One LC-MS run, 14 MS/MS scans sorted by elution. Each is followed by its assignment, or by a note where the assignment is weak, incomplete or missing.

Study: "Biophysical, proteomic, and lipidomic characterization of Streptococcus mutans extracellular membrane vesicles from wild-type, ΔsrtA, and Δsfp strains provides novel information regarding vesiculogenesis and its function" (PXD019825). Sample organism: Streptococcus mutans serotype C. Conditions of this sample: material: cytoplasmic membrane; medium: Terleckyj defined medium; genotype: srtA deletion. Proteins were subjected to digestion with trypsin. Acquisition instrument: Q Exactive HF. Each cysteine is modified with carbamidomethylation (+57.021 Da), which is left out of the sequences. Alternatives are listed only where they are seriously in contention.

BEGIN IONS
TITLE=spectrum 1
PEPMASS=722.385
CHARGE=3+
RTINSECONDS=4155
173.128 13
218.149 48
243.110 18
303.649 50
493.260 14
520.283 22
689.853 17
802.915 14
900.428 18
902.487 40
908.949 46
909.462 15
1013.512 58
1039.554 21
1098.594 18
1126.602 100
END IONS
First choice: AGNVTDRWILHNLNETIAK, probability 0.90
Modified residues: none
Taxon: Streptococcus mutans
Observed mass: 2164.133 Da
Annotation: 218.149 y2, 902.487 y8, 1039.554 y9, 520.283 y9^2, 243.110 b3, 900.428 b8, 1013.512 b9, 1126.602 b10, 802.915 b14^2, 908.949 b16-18^2, 909.462 b16-17^2

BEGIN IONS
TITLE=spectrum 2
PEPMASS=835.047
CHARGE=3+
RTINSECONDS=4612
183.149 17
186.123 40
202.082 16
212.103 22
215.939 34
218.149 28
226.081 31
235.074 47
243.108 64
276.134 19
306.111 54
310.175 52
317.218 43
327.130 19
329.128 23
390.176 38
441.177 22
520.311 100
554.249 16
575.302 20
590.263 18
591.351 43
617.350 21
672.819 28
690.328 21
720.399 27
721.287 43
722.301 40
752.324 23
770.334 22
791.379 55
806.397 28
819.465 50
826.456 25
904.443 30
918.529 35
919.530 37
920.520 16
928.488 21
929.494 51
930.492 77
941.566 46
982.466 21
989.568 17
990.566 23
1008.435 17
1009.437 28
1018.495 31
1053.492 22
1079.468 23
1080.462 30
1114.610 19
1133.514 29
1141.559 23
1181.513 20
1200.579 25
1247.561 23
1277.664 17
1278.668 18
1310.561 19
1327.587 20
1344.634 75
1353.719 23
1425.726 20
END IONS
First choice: SM(ox)AYSLTFQNPNDNLTDEEVAK, probability 0.99
Modified residues: oxidation on M2
Taxon: Streptococcus mutans
Observed mass: 2502.119 Da
Annotation: 218.149 y2, 317.218 y3, 575.302 y5, 690.328 y6, 791.379 y7, 1018.495 y9, 1133.514 y10, 1247.561 y11, 1344.634 y12, 672.819 y12^2, 235.074 b2, 306.111 b3, 770.334 b7, 1327.587 y12-17, 752.324 b7-18, 327.130 PND internal, 390.176 FQN internal

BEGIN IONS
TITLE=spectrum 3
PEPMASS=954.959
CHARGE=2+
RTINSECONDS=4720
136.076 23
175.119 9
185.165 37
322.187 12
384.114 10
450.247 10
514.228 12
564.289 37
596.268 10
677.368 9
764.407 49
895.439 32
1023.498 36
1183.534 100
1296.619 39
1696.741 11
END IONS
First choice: IVDGNNLCQMSLNQFR, probability 0.99
Modified residues: only the fixed ones
Taxon: Streptococcus mutans
Observed mass: 1907.903 Da
Annotation: 175.119 y1, 322.187 y2, 450.247 y3, 564.289 y4, 677.368 y5, 764.407 y6, 895.439 y7, 1023.498 y8, 1183.534 y9, 1296.619 y10, 1696.741 y14, 596.268 b6-17, 185.165 a2

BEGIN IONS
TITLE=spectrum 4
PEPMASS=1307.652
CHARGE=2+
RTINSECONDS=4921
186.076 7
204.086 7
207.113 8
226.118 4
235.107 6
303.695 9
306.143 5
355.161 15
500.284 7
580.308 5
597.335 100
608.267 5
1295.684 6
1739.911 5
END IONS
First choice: SFAQPQESTTLESQLEQLPPQQK, probability 0.90
Modified residues: none
Taxon: Streptococcus mutans
Observed mass: 2613.289 Da
Annotation: 500.284 y4, 597.335 y5, 1295.684 y11, 1739.911 y15, 235.107 b2, 306.143 b3, 580.308 y5-17, 207.113 a2, 226.118 QP internal, 355.161 PQE internal

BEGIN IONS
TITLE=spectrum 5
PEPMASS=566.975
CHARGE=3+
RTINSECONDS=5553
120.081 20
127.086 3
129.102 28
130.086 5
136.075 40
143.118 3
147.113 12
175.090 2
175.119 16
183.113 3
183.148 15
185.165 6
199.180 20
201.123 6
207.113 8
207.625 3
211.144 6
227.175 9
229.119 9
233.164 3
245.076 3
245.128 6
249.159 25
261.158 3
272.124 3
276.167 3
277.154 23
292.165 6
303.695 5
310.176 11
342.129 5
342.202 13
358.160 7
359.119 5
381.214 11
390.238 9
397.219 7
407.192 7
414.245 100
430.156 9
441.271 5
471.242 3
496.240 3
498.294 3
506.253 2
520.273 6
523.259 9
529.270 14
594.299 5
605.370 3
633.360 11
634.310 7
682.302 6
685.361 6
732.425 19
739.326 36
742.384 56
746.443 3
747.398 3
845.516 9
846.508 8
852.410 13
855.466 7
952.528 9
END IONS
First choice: LYILDEPIGGVDPAAR, probability 0.99
Modified residues: none
Taxon: Streptococcus mutans
Observed mass: 1697.903 Da
Annotation: 175.119 y1, 414.245 y4, 207.625 y4^2, 529.270 y5, 685.361 y7, 742.384 y8, 855.466 y9, 952.528 y10, 277.154 b2, 390.238 b3, 747.398 b6, 397.219 y4-17, 249.159 a2, 183.148 PI-28 internal, 199.180 IL-28 internal, 201.123 LD-28 internal, 211.144 PI internal, 227.175 IL internal, 229.119 LD internal, 245.076 DE internal, 272.124 GVD internal, 342.129 DEP internal, 342.202 ILD internal, 358.160 LDE internal, 471.242 ILDE internal, 136.075 imm(Y)
Probably co-isolated: YKDILVLLGDADAYK, 3+, precursor 566.31. Ions: 147.113 y1, 292.165 b2, 310.176 y2, 381.214 y3, 407.192 b3, 496.240 y4, 520.273 b4, 633.360 b5, 682.302 y6, 732.425 b6, 739.326 y7, 845.516 b7, 852.410 y8

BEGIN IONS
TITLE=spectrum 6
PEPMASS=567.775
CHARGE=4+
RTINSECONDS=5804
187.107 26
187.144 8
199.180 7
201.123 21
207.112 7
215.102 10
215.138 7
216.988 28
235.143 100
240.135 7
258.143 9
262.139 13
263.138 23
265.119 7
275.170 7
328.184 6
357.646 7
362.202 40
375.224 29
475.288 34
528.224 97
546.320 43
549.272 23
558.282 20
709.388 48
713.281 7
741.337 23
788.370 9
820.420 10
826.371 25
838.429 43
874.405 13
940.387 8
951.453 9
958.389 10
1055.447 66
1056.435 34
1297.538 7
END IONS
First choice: VYPSDFHEINDIEYALSQK, probability 0.90
Modified residues: none
Taxon: Streptococcus mutans
Observed mass: 2267.071 Da
Annotation: 275.170 y2, 362.202 y3, 475.288 y4, 546.320 y5, 709.388 y6, 838.429 y7, 263.138 b2, 258.143 y2-17, 820.420 y7-18, 235.143 a2, 201.123 LS internal

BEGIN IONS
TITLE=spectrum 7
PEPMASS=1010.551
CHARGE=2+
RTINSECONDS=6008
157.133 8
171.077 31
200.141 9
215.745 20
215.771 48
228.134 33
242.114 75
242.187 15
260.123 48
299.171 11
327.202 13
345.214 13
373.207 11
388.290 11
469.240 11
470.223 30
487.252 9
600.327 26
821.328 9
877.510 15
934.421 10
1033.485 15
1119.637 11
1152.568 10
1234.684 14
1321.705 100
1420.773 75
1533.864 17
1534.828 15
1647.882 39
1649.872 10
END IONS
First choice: STAINLVSDEINFDILKK, probability 0.99
Modified residues: none
Taxon: Streptococcus mutans
Observed mass: 2019.087 Da
Annotation: 388.290 y3, 877.510 y7, 1119.637 y9, 1234.684 y10, 1321.705 y11, 1420.773 y12, 1533.864 y13, 1647.882 y14, 260.123 b3, 373.207 b4, 487.252 b5, 600.327 b6, 171.077 b2-18, 242.114 b3-18, 469.240 b5-18, 470.223 b5-17, 345.214 a4, 200.141 IN-28 internal, 228.134 IN internal, 242.187 LK internal, 299.171 AIN internal, 327.202 NLV internal

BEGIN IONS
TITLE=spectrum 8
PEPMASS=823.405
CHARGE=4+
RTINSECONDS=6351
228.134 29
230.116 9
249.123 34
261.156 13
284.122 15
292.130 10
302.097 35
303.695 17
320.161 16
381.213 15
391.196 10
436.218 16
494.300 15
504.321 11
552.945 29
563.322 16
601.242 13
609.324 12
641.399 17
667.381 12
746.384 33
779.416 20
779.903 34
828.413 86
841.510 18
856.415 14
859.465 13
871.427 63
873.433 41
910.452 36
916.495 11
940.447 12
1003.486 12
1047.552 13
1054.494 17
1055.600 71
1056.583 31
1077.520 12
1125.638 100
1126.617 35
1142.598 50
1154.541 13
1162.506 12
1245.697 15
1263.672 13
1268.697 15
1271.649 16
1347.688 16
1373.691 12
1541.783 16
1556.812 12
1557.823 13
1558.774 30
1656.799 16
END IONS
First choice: SKGYLEFDNVTFAYPGETESPVLHDISFK, probability 0.90
Modified residues: none
Taxon: Streptococcus mutans
Observed mass: 3289.591 Da
Annotation: 381.213 y3, 494.300 y4, 609.324 y5, 746.384 y6, 859.465 y7, 1055.600 y9, 1271.649 y11, 1558.774 y14, 779.903 y14^2, 828.413 y15^2, 436.218 b4, 940.447 b8, 1054.494 b9, 284.122 PGE internal, 320.161 TFA internal, 601.242 PGETES internal

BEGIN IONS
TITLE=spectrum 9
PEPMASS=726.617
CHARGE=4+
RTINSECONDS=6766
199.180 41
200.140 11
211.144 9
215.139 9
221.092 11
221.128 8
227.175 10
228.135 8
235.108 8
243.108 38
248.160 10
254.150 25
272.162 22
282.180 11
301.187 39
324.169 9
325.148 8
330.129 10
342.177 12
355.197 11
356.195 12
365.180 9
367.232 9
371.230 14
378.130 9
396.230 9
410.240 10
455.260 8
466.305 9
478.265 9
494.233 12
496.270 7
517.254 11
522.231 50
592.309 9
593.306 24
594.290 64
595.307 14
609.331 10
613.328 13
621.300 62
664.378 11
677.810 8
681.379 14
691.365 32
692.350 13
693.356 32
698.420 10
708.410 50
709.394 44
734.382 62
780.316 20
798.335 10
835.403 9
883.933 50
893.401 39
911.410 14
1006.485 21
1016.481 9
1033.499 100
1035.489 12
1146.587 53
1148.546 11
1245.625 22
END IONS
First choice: GYTFDDVLLIPAESHVLPNEVSMQTK, probability 0.90
Modified residues: none
Taxon: Streptococcus mutans
Observed mass: 2902.439 Da
Annotation: 248.160 y2, 594.290 y5, 693.356 y6, 1033.499 y9, 517.254 y9^2, 1146.587 y10, 835.403 y15^2, 883.933 y16^2, 221.092 b2, 798.335 b7, 911.410 b8, 1016.481 y9-17, 780.316 b7-18, 893.401 b8-18, 1006.485 b9-18, 282.180 IPA internal, 330.129 DDV internal, 378.130 FDD internal, 522.231 PAESH internal, 621.300 PAESHV internal

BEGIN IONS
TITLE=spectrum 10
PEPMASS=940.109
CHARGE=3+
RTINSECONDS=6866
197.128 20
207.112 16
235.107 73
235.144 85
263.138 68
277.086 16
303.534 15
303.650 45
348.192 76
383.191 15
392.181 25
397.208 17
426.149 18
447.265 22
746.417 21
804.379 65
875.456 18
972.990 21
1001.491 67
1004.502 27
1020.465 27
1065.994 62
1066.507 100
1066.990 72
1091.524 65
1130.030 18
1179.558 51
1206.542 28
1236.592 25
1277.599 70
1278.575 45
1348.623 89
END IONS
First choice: VYEMFM(ox)GPLDASIAWSEEGLEGSRK, probability 0.50; alternatively VYEM(ox)FMGPLDASIAWSEEGLEGSRK, probability 0.40
Positional isomers that this scan does not fully resolve.
Taxon: Streptococcus mutans
Observed mass: 2817.305 Da
Annotation under the best match: 447.265 y4, 746.417 y7, 875.456 y8, 1004.502 y9, 1091.524 y10, 1277.599 y11, 1348.623 y12, 972.990 y18^2, 1001.491 y19^2, 1278.575 y23^2, 263.138 b2, 392.181 b3, 1065.994 y20-18^2, 1066.507 y20-17^2, 1206.542 b11-64, 235.144 a2, 383.191 GPLD internal, 397.208 PLDA internal, 426.149 MFM(ox) internal

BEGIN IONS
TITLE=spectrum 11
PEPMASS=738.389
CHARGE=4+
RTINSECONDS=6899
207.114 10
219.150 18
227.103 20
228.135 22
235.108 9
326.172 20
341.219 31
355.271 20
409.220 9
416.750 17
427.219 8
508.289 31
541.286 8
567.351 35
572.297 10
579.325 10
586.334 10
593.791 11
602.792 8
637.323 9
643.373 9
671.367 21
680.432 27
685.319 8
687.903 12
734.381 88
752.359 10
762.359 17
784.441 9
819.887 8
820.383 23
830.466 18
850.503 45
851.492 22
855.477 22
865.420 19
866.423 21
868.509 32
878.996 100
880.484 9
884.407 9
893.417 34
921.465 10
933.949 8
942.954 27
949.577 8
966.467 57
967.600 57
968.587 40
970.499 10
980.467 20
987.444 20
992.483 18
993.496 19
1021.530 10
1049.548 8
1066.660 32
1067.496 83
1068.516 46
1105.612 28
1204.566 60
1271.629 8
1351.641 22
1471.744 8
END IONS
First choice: KILPDITSVVVFDTAFHTTMPEVAYR, probability 0.99
Modified residues: none
Taxon: Streptococcus mutans
Observed mass: 2949.527 Da
Annotation: 409.220 y3, 508.289 y4, 637.323 y5, 734.381 y6, 865.420 y7, 966.467 y8, 1204.566 y10, 602.792 y10^2, 1351.641 y11, 762.359 y13^2, 819.887 y14^2, 893.417 y15^2, 942.954 y16^2, 992.483 y17^2, 355.271 b3, 567.351 b5, 680.432 b6, 868.509 b8, 967.600 b9, 1066.660 b10, 593.791 y10-18^2, 884.407 y15-18^2, 933.949 y16-18^2, 850.503 b8-18, 851.492 b8-17, 949.577 b9-18, 207.114 AY-28 internal, 227.103 PE internal, 235.108 AY internal, 326.172 LPD internal, 427.219 PDIT internal, 866.423 y7 M+1

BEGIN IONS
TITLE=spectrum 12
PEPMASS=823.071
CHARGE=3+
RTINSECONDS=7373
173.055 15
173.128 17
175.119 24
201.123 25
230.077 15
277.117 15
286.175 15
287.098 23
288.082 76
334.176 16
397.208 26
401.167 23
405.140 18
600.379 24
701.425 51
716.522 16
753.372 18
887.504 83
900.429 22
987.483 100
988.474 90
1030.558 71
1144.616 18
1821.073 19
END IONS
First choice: DNGYAVGGFNTNNLEWSQVILR, probability 0.60
Observed mass: 2466.191 Da
Annotation: 175.119 y1, 1030.558 y8, 230.077 b2, 287.098 b3

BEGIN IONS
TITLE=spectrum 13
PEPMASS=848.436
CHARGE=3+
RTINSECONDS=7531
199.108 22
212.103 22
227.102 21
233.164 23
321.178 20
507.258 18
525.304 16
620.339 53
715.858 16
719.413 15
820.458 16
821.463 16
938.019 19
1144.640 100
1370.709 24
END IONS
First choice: FLNTLDNIGNAPEPNLTVLWSSK, probability 0.90
Modified residues: none
Taxon: Streptococcus mutans
Observed mass: 2542.286 Da
Annotation: 321.178 y3, 507.258 y4, 620.339 y5, 719.413 y6, 820.458 y7, 1144.640 y10, 233.164 a2, 199.108 PE-28 internal, 212.103 PN internal, 227.102 PE internal, 525.304 PNLTV internal, 821.463 y7 M+1

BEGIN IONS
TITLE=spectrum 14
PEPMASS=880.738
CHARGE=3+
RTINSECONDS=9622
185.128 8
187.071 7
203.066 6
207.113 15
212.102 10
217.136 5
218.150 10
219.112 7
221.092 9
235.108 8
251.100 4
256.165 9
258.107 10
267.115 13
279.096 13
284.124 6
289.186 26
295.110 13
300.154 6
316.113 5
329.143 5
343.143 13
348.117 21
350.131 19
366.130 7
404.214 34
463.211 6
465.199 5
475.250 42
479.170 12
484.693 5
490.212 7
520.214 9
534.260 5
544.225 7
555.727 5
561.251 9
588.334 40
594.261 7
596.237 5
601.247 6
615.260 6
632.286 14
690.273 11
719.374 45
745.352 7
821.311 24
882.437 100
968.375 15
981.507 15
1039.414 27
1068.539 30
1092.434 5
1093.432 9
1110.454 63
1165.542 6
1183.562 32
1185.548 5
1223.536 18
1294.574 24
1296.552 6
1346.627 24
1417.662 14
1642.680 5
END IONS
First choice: YGEEPNMFAALAYDSVYMIADAAK, probability 0.99
Modified residues: none
Taxon: Streptococcus mutans
Observed mass: 2639.192 Da
Annotation: 218.150 y2, 289.186 y3, 404.214 y4, 475.250 y5, 588.334 y6, 719.374 y7, 882.437 y8, 981.507 y9, 1068.539 y10, 1183.562 y11, 1346.627 y12, 1417.662 y13, 221.092 b2, 350.131 b3, 690.273 b6, 821.311 b7, 968.375 b8, 1039.414 b9, 1110.454 b10, 1223.536 b11, 1294.574 b12, 1092.434 b10-18, 1093.432 b10-17, 1642.680 b15-17, 185.128 AL internal, 187.071 GE internal, 203.066 DS internal, 207.113 AY-28 internal, 212.102 PN internal, 219.112 FA internal, 235.108 AY internal, 251.100 YD-28 internal, 256.165 AAL internal, 258.107 ADA internal, 267.115 YM-28 internal, 279.096 YD internal, 295.110 YM internal, 300.154 IAD internal, 316.113 GEE internal, 329.143 ADAA internal, 343.143 PNM internal, 348.117 YDS-18 internal, 366.130 YDS internal, 465.199 YDSV internal, 490.212 PNMF internal, 561.251 PNMFA internal, 632.286 PNMFAA internal